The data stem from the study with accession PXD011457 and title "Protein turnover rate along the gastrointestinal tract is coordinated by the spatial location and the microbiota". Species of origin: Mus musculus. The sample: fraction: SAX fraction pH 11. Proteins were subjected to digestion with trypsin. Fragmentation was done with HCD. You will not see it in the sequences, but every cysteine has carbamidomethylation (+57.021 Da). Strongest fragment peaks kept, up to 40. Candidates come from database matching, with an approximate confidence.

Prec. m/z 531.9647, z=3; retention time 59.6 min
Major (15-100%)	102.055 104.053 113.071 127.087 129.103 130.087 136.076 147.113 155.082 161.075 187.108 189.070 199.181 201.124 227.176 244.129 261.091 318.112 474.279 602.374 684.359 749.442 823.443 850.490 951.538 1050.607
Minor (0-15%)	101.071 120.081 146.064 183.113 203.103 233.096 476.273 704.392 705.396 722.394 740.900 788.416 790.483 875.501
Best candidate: ILGMEVTTFKGNRK (high, 99%)
Mods: none | Chemical formula: C70H120N20O20S | Precursor mass error: +0.9 ppm | Backbone bonds with an ion: 9 of 13 | Source protein: Glyoxalase domain-containing protein 5 (Glod5, Q9D8I3) | Organism: Mus musculus | Observed mass: 1592.872 Da | Stretches of unproven order: G3-E5, G11-R13
Matched peaks: 199.181 -> a2, 129.103 -> y1-H2O, 951.538 -> y8, 189.070 -> internal GM, 318.112 -> internal GME, 474.279 -> y4, 104.053 -> immonium M, 161.075 -> internal GM-CO, 850.490 -> y7, 684.359 -> y12^2, 130.087 -> y1-NH3, 147.113 -> y1, 602.374 -> y5, 749.442 -> y6, 201.124 -> internal VT, 227.176 -> b2, 261.091 -> internal ME, 1050.607 -> y9, 102.055 -> immonium E, 120.081 -> immonium F, 233.096 -> internal ME-CO, 183.113 -> internal VT-H2O, 476.273 -> y8^2, 740.900 -> y13^2, 203.103 -> internal TT